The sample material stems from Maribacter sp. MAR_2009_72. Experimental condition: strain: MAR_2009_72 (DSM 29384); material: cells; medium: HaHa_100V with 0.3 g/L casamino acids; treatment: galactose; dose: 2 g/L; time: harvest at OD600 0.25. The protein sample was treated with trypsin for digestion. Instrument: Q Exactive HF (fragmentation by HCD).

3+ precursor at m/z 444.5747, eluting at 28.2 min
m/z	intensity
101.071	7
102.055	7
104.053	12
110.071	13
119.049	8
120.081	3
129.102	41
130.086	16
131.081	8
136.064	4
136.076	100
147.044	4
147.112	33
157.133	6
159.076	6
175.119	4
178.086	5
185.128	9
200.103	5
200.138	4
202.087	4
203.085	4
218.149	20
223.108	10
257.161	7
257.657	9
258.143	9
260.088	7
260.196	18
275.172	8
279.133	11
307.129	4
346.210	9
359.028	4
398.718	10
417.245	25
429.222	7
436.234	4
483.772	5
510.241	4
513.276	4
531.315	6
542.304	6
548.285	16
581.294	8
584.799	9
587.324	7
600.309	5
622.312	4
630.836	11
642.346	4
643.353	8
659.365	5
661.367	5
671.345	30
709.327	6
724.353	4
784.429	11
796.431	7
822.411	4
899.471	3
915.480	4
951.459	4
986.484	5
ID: ASNRLEIMAAQK [confident]
Mods: none
Theoretical neutral mass: 1330.7027 Da
Mass error: -0.3 ppm
Backbone bonds with an ion: 10 of 11
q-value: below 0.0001
Neutral mass: 1330.702 Da
Order not shown by the fragments: N3-R4
Marked peaks: 129.102 y(1)-H2O, 147.112 y(1), 671.345 b(6), 417.245 y(4), 548.285 y(5), 130.086 y(1)-NH3, 104.053 imm(M), 630.836 y(11)(2+), 784.429 b(7), 258.143 y(2)-NH3, 584.799 b(11)-NH3(2+), 346.210 y(3), 131.081 a(2), 275.172 y(2), 643.353 a(6), 587.324 y(10)(2+), 429.222 b(4), 101.071 imm(Q), 102.055 imm(E), 257.161 y(2)-H2O, 159.076 b(2), 542.304 b(5), 661.367 y(6), 915.480 b(8), 513.276 internal-NRLE